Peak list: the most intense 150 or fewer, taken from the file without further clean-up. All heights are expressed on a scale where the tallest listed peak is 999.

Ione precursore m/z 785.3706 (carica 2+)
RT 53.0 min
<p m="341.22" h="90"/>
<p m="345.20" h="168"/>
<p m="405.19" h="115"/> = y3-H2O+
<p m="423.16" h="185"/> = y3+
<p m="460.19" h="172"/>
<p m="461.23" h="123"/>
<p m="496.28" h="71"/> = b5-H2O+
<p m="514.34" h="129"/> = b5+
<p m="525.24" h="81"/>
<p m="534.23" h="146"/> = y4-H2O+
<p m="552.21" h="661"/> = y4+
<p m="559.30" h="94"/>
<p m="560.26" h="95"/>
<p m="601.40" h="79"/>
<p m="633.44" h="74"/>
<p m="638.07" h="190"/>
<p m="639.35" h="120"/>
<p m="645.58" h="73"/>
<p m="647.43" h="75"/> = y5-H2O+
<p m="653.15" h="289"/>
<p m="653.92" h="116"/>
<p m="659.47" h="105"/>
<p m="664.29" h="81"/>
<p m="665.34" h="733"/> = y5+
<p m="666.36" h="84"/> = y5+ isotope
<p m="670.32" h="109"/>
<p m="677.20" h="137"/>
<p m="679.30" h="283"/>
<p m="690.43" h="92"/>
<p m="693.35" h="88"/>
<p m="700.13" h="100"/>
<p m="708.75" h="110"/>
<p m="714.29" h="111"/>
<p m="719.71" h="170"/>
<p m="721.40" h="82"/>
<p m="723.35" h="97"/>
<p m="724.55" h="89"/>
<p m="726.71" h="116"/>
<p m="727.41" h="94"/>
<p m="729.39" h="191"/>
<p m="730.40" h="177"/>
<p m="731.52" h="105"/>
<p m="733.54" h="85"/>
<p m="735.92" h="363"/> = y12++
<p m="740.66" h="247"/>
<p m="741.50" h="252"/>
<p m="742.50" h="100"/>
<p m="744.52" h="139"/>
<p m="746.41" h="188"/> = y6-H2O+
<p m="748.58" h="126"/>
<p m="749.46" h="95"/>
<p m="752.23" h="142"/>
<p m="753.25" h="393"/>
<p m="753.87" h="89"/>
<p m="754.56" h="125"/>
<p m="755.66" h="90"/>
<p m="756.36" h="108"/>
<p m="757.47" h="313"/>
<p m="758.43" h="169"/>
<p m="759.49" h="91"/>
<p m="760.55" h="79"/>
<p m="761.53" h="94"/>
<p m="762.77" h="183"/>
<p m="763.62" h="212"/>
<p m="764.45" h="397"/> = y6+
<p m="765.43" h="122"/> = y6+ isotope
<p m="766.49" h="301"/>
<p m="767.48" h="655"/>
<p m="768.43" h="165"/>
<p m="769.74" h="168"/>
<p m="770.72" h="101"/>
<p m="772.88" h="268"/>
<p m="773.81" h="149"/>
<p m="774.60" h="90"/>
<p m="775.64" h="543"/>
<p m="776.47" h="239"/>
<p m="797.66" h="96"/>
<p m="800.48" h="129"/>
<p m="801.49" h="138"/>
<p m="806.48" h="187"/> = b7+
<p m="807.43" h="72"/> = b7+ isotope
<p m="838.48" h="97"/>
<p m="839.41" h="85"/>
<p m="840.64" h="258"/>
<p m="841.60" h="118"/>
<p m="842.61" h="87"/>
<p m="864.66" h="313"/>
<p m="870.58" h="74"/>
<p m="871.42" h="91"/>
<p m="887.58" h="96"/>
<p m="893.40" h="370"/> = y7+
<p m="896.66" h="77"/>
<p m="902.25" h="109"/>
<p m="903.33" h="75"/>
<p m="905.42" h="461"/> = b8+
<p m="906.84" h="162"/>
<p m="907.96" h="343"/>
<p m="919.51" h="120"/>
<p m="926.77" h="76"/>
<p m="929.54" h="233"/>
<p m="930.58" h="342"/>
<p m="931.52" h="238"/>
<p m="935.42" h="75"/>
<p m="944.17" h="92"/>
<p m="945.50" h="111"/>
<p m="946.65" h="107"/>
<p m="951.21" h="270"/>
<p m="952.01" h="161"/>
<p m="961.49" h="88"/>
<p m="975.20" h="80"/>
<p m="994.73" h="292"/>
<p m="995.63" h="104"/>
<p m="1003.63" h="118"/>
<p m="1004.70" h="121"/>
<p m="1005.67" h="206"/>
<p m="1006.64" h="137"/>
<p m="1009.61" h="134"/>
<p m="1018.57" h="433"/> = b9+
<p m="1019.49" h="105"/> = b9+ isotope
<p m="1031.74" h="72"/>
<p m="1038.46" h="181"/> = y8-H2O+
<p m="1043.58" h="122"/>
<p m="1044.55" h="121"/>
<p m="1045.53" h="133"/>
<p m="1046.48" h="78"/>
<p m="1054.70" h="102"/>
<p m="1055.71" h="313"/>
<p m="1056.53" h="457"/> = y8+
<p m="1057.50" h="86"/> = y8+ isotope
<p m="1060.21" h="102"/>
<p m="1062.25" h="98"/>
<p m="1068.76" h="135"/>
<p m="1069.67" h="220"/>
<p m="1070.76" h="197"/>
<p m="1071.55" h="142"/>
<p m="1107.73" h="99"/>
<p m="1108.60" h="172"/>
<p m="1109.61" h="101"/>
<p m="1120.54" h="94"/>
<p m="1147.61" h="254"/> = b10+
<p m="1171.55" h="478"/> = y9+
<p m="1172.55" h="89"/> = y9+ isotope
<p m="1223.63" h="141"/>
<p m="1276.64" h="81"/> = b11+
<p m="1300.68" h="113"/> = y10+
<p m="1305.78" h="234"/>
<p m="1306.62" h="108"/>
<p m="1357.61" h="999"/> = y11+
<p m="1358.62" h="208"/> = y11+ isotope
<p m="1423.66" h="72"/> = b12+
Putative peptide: VLGEDYEVLEEM[Oxidation]K (99%)
Error: -0.9 ppm; Bond coverage: 12 of 12; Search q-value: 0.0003; Protein: Isoleucine--tRNA ligase (ileS, Q182V2); Protein positions: 264-276; Precursor neutral mass: 1568.727 Da; Residues the ladder does not order: none

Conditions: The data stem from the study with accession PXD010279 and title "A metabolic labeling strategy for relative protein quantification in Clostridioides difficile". Sample origin: Clostridioides difficile 630. The sample: strain: 630Δerm; material: cells; extract: cytosolic protein fraction; medium: brain heart infusion (BHI) complex medium; time: late exponential phase; internal standard: 15N-labelled cells grown on 15N-CDCM. The digestion used trypsin. Fragmentation: CID; instrument: LTQ Orbitrap Velos. Expect fragment mass errors of up to 0.5 m/z.